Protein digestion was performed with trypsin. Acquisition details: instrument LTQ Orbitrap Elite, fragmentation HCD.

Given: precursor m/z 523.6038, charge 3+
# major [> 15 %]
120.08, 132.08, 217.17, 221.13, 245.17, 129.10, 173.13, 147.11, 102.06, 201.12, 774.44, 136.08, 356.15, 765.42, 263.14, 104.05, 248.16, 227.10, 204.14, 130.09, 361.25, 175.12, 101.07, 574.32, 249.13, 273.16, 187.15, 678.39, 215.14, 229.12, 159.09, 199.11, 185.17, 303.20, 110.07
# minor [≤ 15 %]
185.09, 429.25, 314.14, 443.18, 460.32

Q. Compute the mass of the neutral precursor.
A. Take the m/z, subtract 1.00728, multiply what remains by 3, and you get 1567.790 Da.

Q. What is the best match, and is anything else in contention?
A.
* TFSPEEISSMVLTK, 99%

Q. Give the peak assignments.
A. 147.11 y1 | 248.16 y2 | 361.25 y3 | 460.32 y4 | 678.39 y6 | 765.42 y7 | 249.13 b2 | 129.10 y1-H2O | 130.09 y1-NH3 | 221.13 a2 | 314.14 int. SPE | 356.15 int. PEE | 443.18 int. SPEE | 102.06 Imm-E | 104.05 Imm-M | 120.08 Imm-F

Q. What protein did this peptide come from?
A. Heat shock protein HSP70 (HSP70, P41797), residues 111 to 124.

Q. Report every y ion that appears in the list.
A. y1, y2, y3, y4, y6 and y7.

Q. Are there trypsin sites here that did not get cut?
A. No missed cleavages.